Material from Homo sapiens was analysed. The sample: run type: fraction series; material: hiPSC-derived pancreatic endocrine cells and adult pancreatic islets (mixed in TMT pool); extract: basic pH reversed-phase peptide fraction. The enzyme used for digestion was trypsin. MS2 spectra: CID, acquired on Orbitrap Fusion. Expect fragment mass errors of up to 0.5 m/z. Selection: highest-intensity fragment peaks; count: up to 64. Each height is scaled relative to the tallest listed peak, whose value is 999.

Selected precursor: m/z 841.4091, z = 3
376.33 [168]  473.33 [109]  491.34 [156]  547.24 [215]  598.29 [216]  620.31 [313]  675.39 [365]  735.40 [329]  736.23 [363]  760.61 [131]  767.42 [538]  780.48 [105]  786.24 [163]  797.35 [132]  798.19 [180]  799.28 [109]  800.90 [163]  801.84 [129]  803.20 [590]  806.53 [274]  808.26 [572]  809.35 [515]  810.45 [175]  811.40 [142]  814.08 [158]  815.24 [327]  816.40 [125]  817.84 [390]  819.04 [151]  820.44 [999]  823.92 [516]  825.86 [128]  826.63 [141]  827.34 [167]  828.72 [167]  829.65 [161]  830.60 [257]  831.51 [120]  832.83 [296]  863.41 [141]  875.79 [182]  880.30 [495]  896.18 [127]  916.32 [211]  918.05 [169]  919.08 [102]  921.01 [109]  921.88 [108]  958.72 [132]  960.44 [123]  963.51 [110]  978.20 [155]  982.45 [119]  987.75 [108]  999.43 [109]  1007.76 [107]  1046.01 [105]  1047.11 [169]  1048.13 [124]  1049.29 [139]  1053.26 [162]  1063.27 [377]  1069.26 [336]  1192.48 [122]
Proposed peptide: none found